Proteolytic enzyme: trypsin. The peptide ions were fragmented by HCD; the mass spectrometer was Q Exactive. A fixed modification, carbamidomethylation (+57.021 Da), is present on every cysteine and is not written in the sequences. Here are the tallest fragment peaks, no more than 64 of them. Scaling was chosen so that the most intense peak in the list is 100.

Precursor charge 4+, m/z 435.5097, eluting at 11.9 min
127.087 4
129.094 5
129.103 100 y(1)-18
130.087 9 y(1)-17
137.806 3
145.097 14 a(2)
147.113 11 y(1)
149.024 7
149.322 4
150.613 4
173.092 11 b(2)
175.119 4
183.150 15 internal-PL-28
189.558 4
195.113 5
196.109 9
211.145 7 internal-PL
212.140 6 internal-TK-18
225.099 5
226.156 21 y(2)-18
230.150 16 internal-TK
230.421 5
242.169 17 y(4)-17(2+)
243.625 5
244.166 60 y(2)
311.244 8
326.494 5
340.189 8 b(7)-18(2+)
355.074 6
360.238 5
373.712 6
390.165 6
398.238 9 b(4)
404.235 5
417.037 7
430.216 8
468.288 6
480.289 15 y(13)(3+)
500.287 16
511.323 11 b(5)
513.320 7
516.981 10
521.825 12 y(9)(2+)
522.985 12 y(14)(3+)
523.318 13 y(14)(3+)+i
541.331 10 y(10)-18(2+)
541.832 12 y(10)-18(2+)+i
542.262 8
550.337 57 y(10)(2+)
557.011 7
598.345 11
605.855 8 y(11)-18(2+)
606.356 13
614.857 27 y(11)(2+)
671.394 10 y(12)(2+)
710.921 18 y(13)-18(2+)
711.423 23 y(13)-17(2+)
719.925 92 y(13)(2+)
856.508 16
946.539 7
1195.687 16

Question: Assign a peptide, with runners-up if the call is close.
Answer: ATKPLEGSTRPTKKPK
Conf.: near certain, 99%
Lower-ranked matches: n/a

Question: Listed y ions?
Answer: y1, y2, y9, y10, y11, y12, y13 and y14.

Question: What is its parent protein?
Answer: Adipocyte enhancer-binding protein 1 (Aebp1, Q640N1), residues 103 to 118.

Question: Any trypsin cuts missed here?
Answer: 1 (after K13).

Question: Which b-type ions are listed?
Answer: b2, b4 and b5.